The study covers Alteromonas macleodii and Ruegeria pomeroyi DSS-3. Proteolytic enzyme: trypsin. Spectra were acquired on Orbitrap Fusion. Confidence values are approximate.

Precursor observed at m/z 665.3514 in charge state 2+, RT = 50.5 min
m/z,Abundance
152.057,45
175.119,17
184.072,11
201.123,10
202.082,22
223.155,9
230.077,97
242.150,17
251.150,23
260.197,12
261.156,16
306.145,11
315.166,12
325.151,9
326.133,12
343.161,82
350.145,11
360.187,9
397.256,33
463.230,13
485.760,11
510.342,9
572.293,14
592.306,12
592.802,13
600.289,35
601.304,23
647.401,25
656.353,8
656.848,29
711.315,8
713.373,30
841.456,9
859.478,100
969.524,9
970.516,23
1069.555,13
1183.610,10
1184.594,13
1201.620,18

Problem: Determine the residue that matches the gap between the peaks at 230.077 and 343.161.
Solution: The difference is 113.084, which corresponds to leucine or isoleucine (L/I), residue mass 113.084.

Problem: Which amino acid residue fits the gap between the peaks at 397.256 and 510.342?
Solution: Measured gap 113.086 versus residue mass 113.084: a match to leucine or isoleucine (L/I).

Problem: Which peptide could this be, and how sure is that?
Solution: NDLQPDHLHIK
Confidence: 99%

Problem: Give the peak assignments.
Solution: 260.197 y2, 397.256 y3, 510.342 y4, 647.401 y5, 859.478 y7, 230.077 b2, 343.161 b3, 969.524 y8-H2O, 970.516 y8-NH3, 485.760 y8-NH3 2+, 325.151 b3-H2O, 326.133 b3-NH3, 202.082 a2, 315.166 a3, 223.155 internal HL-CO, 242.150 internal LQ, 251.150 internal HL, 350.145 internal PDH, 463.230 internal PDHL, 600.289 internal PDHLH, 713.373 internal PDHLHI

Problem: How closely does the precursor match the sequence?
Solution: The calculated m/z equals 665.3491; accordingly, the error equals +3.4 ppm.